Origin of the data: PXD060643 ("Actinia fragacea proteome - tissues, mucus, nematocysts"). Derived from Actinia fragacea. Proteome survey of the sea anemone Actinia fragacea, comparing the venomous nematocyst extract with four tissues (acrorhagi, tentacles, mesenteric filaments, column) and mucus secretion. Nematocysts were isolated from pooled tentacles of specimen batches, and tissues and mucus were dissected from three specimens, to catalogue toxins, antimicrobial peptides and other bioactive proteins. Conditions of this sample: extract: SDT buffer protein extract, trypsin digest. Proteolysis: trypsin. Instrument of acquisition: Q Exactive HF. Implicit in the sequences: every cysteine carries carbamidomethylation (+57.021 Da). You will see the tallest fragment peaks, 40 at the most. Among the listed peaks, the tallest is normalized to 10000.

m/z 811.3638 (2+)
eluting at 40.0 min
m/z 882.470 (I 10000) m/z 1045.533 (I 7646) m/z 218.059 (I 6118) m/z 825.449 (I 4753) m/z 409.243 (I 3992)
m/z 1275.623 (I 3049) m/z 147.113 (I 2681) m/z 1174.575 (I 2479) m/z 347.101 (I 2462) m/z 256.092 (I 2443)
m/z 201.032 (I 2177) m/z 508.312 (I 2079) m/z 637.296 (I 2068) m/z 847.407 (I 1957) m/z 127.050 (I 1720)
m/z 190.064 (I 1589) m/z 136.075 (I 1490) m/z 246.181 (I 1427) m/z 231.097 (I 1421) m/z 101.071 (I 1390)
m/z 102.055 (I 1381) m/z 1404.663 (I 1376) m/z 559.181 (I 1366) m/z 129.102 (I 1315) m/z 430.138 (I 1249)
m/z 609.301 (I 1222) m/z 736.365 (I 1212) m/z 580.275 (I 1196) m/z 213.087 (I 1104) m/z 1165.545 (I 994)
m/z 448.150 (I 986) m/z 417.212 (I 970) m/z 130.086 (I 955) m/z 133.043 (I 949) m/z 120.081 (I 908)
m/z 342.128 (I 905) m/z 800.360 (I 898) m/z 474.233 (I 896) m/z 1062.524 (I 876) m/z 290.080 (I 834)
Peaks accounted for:
mz,ion
147.113,y1 +K
246.181,y2 +V
409.243,y3 +Y
508.312,y4 +V
825.449,y7 +PGY
882.470,y8 +G
1045.533,y9 +Y
1174.575,y10 +E
1275.623,y11 +T
1404.663,y12 +E
218.059,b2 +GC
347.101,b3 +E
448.150,b4 +T
129.102,y1-H2O
130.086,y1-NH3
430.138,b4-H2O
559.181,b5-H2O
190.064,a2
213.087,internal ET-H2O
231.097,internal ET
290.080,internal CE
417.212,internal PGYV
580.275,internal PGYVY
102.055,imm E
133.043,imm C(cam)
136.075,imm Y
Sequences that fit:
#1 GCETEYGPGYVYVK, 0.99
Modifications: only the fixed ones; Calculated monoisotopic mass: 1620.7130 Da; Precursor error: +0.0 ppm; Matched intensity: 77%; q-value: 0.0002; Residues whose order the peaks leave open: G1-C2, P8-Y10